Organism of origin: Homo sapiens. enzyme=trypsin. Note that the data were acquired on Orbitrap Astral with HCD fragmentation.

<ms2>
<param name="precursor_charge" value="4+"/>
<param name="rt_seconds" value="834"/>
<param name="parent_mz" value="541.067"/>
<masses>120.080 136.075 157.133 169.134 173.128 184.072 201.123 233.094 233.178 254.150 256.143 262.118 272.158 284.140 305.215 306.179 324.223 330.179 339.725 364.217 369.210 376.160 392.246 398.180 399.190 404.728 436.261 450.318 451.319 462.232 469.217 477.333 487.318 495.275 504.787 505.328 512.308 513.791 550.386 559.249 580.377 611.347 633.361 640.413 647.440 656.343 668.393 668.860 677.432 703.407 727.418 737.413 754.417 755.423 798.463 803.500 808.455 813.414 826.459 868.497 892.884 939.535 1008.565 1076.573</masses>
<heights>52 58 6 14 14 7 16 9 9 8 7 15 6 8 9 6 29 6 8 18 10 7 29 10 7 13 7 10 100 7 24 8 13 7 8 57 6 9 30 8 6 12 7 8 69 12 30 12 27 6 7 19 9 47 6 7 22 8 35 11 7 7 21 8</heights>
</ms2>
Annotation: 120.080 -> imm. F | 136.075 -> imm. Y | 173.128 -> int. IS-CO | 201.123 -> int. IS | 254.150 -> int. SAI-H2O | 262.118 -> int. FN | 272.158 -> int. SAI | 305.215 -> cleaved tag | 324.223 -> y3++ | 376.160 -> int. FNN | 392.246 -> b1 | 451.319 -> y1 | 462.232 -> int. SLFN | 477.333 -> a2 | 487.318 -> b2-H2O | 505.328 -> b2 | 550.386 -> y2 | 647.440 -> y3 | 668.393 -> b3 | 737.413 -> b4-H2O | 755.423 -> b4 | 798.463 -> a5 | 808.455 -> b5-H2O | 826.459 -> b5 | 939.535 -> b6 | 1008.565 -> b7-H2O
Leading candidate: [TMTpro]-SLYSAISLFNNPVK[TMTpro] (99%)
Modified residues: a TMTpro tag on the N-terminus and a TMTpro tag on K14
Matched intensity: 66%
Bond coverage: 9 of 13
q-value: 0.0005
Measured neutral mass: 2160.239 Da